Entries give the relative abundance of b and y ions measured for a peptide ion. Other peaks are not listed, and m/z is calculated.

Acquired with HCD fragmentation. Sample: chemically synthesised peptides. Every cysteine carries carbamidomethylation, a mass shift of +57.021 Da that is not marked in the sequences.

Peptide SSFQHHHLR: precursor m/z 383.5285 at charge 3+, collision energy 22
175.07 14 b2
175.12 8 y1
213.13 7 y3²⁺
281.66 7 y4²⁺
288.20 4 y2
350.19 20 y5²⁺
414.22 10 y6²⁺
425.26 11 y3
487.76 100 y7²⁺
531.27 45 y8²⁺
562.32 11 y4
699.38 9 y5

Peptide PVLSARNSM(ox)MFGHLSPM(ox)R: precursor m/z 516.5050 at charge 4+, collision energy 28
175.12 4 y1
197.13 25 b2
310.21 3 b3
378.69 5 y6²⁺
419.21 6 y3
482.23 9 b13³⁺
486.75 3 b9²⁺
506.24 16 y4
548.94 3 b15³⁺
552.27 3 b10²⁺
581.29 3 b16³⁺
585.27 22 y15³⁺
619.32 14 y5
622.96 100 y16³⁺
625.80 3 b11²⁺
630.30 3 b17³⁺
655.99 35 y17³⁺
722.84 3 b13²⁺
813.40 3 y7
877.40 1 y15²⁺

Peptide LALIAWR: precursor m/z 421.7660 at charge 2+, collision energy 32
175.12 20 y1
185.13 54 b2
298.21 13 b3
361.20 11 y2
432.24 69 y3
545.32 72 y4
658.40 100 y5
729.44 60 y6

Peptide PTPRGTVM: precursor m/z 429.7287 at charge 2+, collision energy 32
150.06 19 y1
199.11 19 b2
249.13 2 y2
305.67 4 b6²⁺
330.68 1 y6²⁺
355.20 1 b7²⁺
563.30 2 y5
610.33 8 b6
660.35 100 y6
709.40 8 b7
761.40 26 y7